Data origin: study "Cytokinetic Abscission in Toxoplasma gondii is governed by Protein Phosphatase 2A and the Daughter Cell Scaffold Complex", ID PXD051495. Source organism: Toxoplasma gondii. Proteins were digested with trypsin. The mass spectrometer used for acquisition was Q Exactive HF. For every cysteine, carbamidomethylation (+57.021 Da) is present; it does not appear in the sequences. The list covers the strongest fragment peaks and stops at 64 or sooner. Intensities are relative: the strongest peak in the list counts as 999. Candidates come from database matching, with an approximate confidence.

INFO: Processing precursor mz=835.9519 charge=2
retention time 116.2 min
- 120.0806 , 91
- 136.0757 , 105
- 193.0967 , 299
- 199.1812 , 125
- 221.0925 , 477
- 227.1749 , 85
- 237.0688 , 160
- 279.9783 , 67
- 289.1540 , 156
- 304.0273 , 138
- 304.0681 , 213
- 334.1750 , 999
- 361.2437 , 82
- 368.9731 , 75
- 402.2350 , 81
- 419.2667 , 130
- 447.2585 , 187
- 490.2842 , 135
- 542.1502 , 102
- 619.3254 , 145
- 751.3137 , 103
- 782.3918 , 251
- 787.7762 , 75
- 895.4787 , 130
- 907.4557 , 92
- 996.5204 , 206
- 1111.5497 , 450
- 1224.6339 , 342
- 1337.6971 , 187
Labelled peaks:
361.2437 → y3
490.2842 → y4
619.3254 → y5
782.3918 → y6
895.4787 → y7
996.5204 → y8
1111.5497 → y9
1224.6339 → y10
221.0925 → b2
334.1750 → b3
447.2585 → b4
193.0967 → a2
419.2667 → a4
199.1812 → internal LL-CO
227.1749 → internal LL
136.0757 → Imm-Y
Peptide call: GYLLIDTLYEELTK (prob. 0.99)
Chemical formula: C78H123N15O25
Calculated mass: 1669.8815 Da
Backbone bonds with an ion: 10 of 13
Neutral mass: 1669.889 Da
Order taken from the database: G1-Y2, L12-K14